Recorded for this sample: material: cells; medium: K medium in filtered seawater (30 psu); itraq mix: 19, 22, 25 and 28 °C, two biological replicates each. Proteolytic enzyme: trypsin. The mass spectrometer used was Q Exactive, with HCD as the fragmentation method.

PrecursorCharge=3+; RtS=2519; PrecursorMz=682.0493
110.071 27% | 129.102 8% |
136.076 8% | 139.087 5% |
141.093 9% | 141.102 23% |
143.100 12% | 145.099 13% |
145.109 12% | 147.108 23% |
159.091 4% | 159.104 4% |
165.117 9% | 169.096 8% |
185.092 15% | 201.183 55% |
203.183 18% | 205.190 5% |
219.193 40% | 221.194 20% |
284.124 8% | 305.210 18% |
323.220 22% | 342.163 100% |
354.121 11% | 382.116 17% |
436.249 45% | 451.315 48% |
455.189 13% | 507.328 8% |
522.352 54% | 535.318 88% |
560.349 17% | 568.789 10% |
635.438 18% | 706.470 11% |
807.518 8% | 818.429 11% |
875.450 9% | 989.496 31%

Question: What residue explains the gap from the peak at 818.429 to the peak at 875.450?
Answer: The match is glycine (G): gap 57.021, residue mass 57.021.

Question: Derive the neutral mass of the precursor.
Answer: In daltons, 2043.126, from (m/z − 1.00728) × 3.

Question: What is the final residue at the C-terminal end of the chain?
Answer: K = lysine.

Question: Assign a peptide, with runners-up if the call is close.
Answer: [iTRAQ8plex]-MVPADGNFTTAIAK[iTRAQ8plex]
Assignment confidence: 99%

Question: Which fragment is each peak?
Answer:
535.318: b2
522.352: y2
451.315: y1
436.249: b1
989.496: b7
635.438: y3
305.210: cleaved tag
706.470: y4
818.429: b5
875.450: b6
507.328: a2
807.518: y5
284.124: PAD internal

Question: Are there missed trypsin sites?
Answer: No.

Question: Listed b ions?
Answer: b1, b2, b5, b6 and b7.

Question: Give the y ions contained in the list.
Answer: y1, y2, y3, y4 and y5.